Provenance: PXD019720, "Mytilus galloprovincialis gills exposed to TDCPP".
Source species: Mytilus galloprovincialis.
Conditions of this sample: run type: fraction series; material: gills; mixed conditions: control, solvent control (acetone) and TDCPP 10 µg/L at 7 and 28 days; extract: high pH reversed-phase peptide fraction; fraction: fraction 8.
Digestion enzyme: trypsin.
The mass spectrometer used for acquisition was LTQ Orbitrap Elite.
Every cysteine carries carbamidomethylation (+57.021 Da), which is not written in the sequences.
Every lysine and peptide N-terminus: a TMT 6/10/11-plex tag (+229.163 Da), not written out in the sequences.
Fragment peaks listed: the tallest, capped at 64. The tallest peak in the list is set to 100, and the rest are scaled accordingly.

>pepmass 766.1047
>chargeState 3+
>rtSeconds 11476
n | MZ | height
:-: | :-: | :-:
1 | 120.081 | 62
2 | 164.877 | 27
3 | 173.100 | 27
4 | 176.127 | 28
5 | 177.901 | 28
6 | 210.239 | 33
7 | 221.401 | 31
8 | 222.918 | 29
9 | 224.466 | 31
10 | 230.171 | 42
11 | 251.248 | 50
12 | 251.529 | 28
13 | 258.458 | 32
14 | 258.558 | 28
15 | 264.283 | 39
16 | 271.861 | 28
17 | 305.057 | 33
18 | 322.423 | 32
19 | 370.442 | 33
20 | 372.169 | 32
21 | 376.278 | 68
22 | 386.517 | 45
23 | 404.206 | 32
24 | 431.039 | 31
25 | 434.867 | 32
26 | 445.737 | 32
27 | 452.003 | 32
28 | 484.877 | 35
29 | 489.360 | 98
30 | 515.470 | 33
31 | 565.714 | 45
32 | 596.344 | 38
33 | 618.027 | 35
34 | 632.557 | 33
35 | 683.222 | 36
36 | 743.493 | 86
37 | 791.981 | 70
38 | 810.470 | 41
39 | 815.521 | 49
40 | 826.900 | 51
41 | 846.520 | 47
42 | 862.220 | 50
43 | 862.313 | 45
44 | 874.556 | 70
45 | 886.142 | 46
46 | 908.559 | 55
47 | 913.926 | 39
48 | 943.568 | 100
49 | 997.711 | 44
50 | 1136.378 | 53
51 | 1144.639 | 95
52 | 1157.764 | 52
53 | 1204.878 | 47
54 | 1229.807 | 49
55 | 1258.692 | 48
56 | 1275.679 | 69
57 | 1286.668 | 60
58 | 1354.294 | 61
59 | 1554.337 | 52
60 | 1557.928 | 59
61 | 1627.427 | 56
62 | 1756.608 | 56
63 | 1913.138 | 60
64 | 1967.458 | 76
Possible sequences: {"LLSVTAESGGMFGGASIIK": "probable"}
Mods: only the fixed ones | Theoretical neutral mass: 2295.2914 Da | Intensity explained: 24% | Cleavages seen: 7 of 18 | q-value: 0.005 | Taxon: Mytilus galloprovincialis | Measured neutral mass: 2295.292 Da
Assignments: 943.568 = b7, 489.360 = y2, 1144.639 = b10, 743.493 = b5, 874.556 = y7, 1275.679 = b11, 376.278 = y1, 120.081 = F immonium, 230.171 = tag ion, 596.344 = y10-H2O²⁺